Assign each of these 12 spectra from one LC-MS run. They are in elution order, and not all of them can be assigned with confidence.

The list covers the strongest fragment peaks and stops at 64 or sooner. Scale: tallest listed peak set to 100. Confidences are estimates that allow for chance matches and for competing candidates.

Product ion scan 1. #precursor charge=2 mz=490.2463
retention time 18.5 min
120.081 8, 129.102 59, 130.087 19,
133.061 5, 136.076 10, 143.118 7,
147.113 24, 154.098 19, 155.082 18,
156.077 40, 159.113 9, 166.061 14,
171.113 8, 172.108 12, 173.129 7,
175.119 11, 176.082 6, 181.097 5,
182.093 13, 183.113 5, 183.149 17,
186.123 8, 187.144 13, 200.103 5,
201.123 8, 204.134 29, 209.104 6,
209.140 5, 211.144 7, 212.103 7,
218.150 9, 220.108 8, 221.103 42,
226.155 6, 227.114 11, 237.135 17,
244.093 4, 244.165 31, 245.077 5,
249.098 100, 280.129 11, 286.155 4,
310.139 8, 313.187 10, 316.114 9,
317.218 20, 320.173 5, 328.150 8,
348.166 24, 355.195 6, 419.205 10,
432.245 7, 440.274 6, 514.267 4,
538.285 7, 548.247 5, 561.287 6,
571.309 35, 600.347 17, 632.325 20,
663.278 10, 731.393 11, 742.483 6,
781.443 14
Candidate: EDFRDGLK
ID confidence: possible
Measured neutral mass: 978.478 Da
Peaks accounted for: 120.081 -> imm(F), 129.102 -> y1-H2O, 130.087 -> y1-NH3, 147.113 -> y1, 245.077 -> b2, 317.218 -> y3, 432.245 -> y4, 548.247 -> b4, 663.278 -> b5

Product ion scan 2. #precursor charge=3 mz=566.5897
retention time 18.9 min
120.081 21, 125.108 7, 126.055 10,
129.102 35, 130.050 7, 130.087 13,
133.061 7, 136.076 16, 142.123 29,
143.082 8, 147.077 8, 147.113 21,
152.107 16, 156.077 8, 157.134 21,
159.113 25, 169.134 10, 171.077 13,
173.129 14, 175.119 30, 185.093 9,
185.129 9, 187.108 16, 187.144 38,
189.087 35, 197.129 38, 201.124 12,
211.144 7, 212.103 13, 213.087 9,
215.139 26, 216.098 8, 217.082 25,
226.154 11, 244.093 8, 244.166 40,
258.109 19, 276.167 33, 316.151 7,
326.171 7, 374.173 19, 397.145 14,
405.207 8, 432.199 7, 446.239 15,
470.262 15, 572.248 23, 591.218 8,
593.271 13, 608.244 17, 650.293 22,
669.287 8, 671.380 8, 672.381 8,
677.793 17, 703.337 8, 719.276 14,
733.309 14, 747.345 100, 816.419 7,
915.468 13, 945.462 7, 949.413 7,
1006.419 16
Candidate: LTEPNHGSDPGGMETR
ID confidence: confident
Molecular formula: C68H108N22O27S | Error: -0.1 ppm | Matched intensity: 43% | Cleavages seen: 11 of 15 | Measured neutral mass: 1696.747 Da
Peaks accounted for: 175.119 -> y1, 187.144 -> a2, 197.129 -> b2-H2O, 212.103 -> internal PGG, 215.139 -> b2, 276.167 -> y2, 326.171 -> b3-H2O, 374.173 -> y7++, 397.145 -> internal HGSD, 405.207 -> y3, 572.248 -> y11++, 593.271 -> y5, 608.244 -> internal PNHGSD, 650.293 -> y6, 669.287 -> y13-NH3++, 677.793 -> y13++, 733.309 -> y14-H2O++, 747.345 -> y7, 949.413 -> y9, 1006.419 -> y10

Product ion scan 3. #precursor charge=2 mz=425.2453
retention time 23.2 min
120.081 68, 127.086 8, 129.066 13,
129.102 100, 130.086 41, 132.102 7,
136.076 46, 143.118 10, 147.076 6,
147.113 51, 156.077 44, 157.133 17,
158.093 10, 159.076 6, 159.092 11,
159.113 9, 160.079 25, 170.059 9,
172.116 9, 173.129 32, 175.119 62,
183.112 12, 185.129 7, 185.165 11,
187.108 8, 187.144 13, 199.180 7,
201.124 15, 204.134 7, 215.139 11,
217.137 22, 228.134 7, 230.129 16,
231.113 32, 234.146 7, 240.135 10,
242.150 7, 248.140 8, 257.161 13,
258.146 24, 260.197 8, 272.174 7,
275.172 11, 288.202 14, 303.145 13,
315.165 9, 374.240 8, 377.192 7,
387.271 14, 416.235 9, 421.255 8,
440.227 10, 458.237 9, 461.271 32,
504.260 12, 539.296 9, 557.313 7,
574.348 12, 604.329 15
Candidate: QFLSVQK
ID confidence: confident
Molecular formula: C39H64N10O11 | Error: +0.5 ppm | Matched intensity: 38% | Cleavages seen: 4 of 6 | Measured neutral mass: 848.476 Da
Peaks accounted for: 120.081 -> imm(F), 129.102 -> y1-H2O, 130.086 -> y1-NH3, 147.113 -> y1, 248.140 -> a2, 257.161 -> y2-H2O, 258.146 -> y2-NH3, 275.172 -> y2, 315.165 -> internal SVQ, 374.240 -> y3, 416.235 -> precursor-H2O++, 458.237 -> b4-H2O, 461.271 -> y4, 557.313 -> b5-H2O

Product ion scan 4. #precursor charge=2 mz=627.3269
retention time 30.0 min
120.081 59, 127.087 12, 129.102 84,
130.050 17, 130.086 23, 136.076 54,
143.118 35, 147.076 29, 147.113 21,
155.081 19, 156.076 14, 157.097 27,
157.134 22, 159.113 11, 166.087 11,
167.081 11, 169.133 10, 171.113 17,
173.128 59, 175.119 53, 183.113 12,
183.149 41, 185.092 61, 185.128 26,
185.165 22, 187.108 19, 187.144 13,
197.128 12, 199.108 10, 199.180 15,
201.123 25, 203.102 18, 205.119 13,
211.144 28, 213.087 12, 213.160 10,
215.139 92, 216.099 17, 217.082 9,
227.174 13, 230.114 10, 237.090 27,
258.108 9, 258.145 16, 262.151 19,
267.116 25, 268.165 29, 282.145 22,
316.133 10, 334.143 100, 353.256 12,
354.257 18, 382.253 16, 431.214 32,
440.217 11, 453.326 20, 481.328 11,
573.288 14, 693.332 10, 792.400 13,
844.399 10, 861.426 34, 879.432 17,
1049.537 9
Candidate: QNHVVDVSVAVS
ID confidence: possible
Measured neutral mass: 1252.639 Da
Peaks accounted for: 187.108 -> y2-H2O, 205.119 -> y2, 258.145 -> y3-H2O, 431.214 -> b8-H2O++, 440.217 -> b8++, 693.332 -> b6, 792.400 -> b7, 861.426 -> b8-H2O, 879.432 -> b8, 1049.537 -> b10

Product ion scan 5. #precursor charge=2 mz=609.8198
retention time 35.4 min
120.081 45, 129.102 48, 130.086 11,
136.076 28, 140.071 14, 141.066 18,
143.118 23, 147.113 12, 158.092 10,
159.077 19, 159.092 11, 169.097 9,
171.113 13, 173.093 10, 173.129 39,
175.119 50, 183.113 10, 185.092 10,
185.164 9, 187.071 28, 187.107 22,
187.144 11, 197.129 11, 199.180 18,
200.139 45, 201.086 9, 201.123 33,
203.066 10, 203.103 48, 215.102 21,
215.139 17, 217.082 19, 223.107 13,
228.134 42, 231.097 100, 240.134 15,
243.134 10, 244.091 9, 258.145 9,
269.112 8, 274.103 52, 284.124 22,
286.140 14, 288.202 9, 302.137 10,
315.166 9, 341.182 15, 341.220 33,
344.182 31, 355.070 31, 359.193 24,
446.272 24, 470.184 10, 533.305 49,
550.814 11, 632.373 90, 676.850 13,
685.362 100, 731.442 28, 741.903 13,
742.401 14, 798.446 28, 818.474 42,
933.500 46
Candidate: ADVDSVVSGTLR
ID confidence: confident
Molecular formula: C50H87N15O20 | Error: -0.1 ppm | Matched intensity: 30% | Cleavages seen: 9 of 11 | Measured neutral mass: 1217.625 Da
Peaks accounted for: 158.092 -> y1-NH3, 159.077 -> a2, 175.119 -> y1, 187.071 -> b2, 258.145 -> a3, 284.124 -> internal VDS-H2O, 286.140 -> b3, 288.202 -> y2, 302.137 -> internal VDS, 359.193 -> internal SGTL, 446.272 -> y4, 470.184 -> b5-H2O, 533.305 -> y5, 632.373 -> y6, 731.442 -> y7, 818.474 -> y8, 933.500 -> y9

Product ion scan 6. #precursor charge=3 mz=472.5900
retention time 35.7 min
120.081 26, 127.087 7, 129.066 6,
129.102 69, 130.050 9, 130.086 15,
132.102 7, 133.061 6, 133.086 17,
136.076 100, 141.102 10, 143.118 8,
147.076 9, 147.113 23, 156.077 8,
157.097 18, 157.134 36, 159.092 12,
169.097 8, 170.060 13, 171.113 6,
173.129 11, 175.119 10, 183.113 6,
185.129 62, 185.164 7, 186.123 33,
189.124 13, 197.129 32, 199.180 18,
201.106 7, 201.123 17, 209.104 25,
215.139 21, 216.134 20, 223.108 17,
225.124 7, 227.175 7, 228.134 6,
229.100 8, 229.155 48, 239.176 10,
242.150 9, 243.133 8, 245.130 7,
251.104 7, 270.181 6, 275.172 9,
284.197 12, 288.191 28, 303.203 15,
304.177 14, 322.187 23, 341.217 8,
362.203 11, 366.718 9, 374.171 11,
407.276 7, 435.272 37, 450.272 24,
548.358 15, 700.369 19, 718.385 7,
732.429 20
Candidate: HALIIYDDLSKQ
ID confidence: confident
Molecular formula: C64H102N16O20 | Error: +1.8 ppm | Matched intensity: 24% | Cleavages seen: 7 of 11 | Measured neutral mass: 1414.748 Da
Peaks accounted for: 129.066 -> y1-H2O, 130.050 -> y1-NH3, 136.076 -> imm(Y), 147.076 -> y1, 209.104 -> b2, 275.172 -> y2, 304.177 -> b3-H2O, 322.187 -> b3, 362.203 -> y3, 407.276 -> a4, 435.272 -> b4, 548.358 -> b5

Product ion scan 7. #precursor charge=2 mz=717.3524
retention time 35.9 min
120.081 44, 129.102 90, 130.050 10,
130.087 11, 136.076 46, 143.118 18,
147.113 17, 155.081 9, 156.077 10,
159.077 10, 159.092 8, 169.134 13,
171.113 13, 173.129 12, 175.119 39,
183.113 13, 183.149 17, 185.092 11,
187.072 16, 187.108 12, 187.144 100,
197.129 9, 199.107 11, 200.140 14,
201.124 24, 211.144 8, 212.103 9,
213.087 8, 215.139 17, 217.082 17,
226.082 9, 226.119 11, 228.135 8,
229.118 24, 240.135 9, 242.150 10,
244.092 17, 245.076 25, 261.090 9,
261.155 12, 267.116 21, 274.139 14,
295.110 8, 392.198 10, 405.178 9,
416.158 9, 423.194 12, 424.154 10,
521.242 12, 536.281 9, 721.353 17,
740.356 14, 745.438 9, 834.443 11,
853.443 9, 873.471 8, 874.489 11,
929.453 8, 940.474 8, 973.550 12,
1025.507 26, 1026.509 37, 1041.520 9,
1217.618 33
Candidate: IDENQLSLEMNK
ID confidence: probable
Molecular formula: C59H100N16O23S | Error: +2.4 ppm | Matched intensity: 21% | Cleavages seen: 7 of 11 | Measured neutral mass: 1432.690 Da
Peaks accounted for: 129.102 -> y1-H2O, 130.087 -> y1-NH3, 147.113 -> y1, 201.124 -> a2, 229.118 -> b2, 261.155 -> y2, 392.198 -> y3, 521.242 -> y4, 721.353 -> y6, 834.443 -> y7

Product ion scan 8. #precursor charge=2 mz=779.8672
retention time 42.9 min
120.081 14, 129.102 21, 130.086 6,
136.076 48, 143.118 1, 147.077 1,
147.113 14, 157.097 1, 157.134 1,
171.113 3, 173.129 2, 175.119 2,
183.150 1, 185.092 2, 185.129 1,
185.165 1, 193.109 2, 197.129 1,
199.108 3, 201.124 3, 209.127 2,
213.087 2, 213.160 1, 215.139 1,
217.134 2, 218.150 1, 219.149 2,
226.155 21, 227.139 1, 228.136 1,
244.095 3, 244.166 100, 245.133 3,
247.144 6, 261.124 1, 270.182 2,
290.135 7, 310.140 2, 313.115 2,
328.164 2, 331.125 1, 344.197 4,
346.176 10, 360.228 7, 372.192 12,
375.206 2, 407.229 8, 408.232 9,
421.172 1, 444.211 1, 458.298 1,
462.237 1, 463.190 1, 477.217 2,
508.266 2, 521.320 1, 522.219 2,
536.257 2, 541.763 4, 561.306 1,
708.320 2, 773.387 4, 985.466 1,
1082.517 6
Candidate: TPFMPPDPDVSPMK
ID confidence: likely
Alternatives: TPFMPPDPDVSMPK [unlikely]
Measured neutral mass: 1557.720 Da
Peaks accounted for (top candidate): 120.081 -> imm(F), 129.102 -> y1-H2O, 130.086 -> y1-NH3, 147.113 -> y1, 171.113 -> a2, 199.108 -> b2, 261.124 -> y2-NH3, 328.164 -> b3-H2O, 346.176 -> b3, 375.206 -> y3, 462.237 -> y4, 477.217 -> b4, 541.763 -> y10++, 561.306 -> y5, 773.387 -> y7, 985.466 -> y9, 1082.517 -> y10

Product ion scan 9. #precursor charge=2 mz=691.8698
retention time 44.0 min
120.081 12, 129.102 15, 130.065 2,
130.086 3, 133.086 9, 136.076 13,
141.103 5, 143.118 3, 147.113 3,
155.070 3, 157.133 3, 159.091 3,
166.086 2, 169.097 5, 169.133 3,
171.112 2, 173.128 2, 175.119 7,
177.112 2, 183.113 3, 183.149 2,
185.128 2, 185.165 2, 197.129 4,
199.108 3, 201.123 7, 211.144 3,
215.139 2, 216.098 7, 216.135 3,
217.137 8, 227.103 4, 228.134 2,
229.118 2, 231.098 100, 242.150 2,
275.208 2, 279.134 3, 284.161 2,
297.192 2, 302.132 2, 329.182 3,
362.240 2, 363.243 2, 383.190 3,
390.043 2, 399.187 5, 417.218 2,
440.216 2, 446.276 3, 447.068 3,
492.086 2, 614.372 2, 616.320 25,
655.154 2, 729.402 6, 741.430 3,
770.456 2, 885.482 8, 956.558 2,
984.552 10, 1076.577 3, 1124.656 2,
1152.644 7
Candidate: KGFIGPGIDVPAPD
ID confidence: probable
Molecular formula: C64H99N15O19 | Error: +0.6 ppm | Matched intensity: 50% | Cleavages seen: 6 of 13 | Measured neutral mass: 1381.725 Da
Peaks accounted for: 120.081 -> imm(F), 143.118 -> internal IG-CO, 169.097 -> b2-NH3, 169.133 -> internal VP-CO, 171.112 -> internal IG, 197.129 -> internal VP, 201.123 -> internal ID-CO, 229.118 -> internal ID, 231.098 -> y2, 302.132 -> y3, 383.190 -> internal PGID, 399.187 -> y4, 446.276 -> b4, 770.456 -> b8, 885.482 -> b9, 956.558 -> a10, 984.552 -> b10, 1152.644 -> b12

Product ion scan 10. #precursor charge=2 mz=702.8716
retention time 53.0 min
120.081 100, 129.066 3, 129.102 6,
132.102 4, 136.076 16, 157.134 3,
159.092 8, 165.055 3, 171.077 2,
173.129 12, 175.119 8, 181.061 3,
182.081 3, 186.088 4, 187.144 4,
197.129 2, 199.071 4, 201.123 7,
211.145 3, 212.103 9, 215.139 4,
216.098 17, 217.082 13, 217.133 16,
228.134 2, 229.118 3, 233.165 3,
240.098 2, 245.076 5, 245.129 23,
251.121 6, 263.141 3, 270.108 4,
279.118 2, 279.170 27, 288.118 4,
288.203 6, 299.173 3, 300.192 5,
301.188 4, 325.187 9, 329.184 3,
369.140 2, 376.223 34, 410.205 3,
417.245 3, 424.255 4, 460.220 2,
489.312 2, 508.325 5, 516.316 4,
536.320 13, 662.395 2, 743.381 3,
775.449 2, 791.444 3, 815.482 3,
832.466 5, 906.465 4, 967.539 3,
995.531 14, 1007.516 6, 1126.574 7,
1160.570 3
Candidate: SIVVHPAAGYMFL
ID confidence: confident
Molecular formula: C67H101N15O16S | Error: +1.1 ppm | Matched intensity: 47% | Cleavages seen: 8 of 12 | Measured neutral mass: 1403.729 Da
Peaks accounted for: 120.081 -> imm(F), 129.066 -> internal AG, 132.102 -> y1, 136.076 -> imm(Y), 173.129 -> a2, 201.123 -> b2, 251.121 -> internal MF-CO, 279.118 -> internal MF, 279.170 -> y2, 300.192 -> b3, 460.220 -> internal PAAGY, 508.325 -> a5, 536.320 -> b5, 775.449 -> b8, 832.466 -> b9, 967.539 -> a10, 995.531 -> b10, 1126.574 -> b11

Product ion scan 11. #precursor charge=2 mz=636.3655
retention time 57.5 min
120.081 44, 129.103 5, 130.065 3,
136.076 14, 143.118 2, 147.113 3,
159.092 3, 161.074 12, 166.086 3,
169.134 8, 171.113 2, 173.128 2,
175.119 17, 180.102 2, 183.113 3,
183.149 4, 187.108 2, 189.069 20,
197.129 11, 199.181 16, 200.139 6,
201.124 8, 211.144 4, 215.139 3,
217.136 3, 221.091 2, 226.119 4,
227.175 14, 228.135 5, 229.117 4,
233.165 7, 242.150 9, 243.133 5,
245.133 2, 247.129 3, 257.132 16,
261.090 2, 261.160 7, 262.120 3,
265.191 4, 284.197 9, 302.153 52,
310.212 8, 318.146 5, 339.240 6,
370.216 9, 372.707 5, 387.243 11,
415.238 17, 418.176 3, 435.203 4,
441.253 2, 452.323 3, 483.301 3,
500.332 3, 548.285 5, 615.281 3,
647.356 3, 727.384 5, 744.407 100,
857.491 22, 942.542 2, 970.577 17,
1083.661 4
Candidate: GMILLPVIMER
ID confidence: confident
Molecular formula: C57H102N14O14S2 | Error: +1.8 ppm | Matched intensity: 63% | Cleavages seen: 8 of 10 | Measured neutral mass: 1270.716 Da
Peaks accounted for: 161.074 -> a2, 169.134 -> internal PV-CO, 175.119 -> y1, 183.149 -> internal LP-CO, 189.069 -> b2, 197.129 -> internal PV, 199.181 -> internal IL-CO, 211.144 -> internal LP, 217.136 -> internal MI-CO, 227.175 -> internal IL, 245.133 -> internal MI, 261.090 -> internal ME, 302.153 -> b3, 310.212 -> internal LPV, 372.707 -> y6++, 387.243 -> a4, 415.238 -> b4, 418.176 -> y3-NH3, 435.203 -> y3, 441.253 -> internal PVIM, 548.285 -> y4, 647.356 -> y5, 727.384 -> y6-NH3, 744.407 -> y6, 857.491 -> y7, 970.577 -> y8, 1083.661 -> y9

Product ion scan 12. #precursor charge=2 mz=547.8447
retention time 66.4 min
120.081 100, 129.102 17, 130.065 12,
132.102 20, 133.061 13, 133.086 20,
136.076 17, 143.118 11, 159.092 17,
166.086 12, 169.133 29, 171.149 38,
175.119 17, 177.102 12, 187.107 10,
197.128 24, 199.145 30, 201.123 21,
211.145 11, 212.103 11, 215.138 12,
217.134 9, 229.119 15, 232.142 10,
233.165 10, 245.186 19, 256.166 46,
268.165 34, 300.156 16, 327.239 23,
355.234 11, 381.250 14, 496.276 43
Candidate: VVGVPVALDLI
ID confidence: confident
Molecular formula: C52H91N11O14 | Error: +0.1 ppm | Matched intensity: 42% | Cleavages seen: 5 of 10 | Measured neutral mass: 1093.675 Da
Peaks accounted for: 132.102 -> y1, 171.149 -> a2, 199.145 -> b2, 245.186 -> y2, 256.166 -> b3, 268.165 -> internal PVA, 300.156 -> internal ALD, 327.239 -> a4, 355.234 -> b4, 381.250 -> internal PVAL, 496.276 -> internal PVALD

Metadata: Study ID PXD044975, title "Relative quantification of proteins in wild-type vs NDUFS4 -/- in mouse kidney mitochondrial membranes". This one is from Mus musculus. The sample: material: kidney mitochondrial membranes; genotype: Ndufs4 knockout (-/-); health: Leigh syndrome model; time: age 4-5 weeks. Cleaved with trypsin. How were the spectra acquired? On Q Exactive HF, using HCD.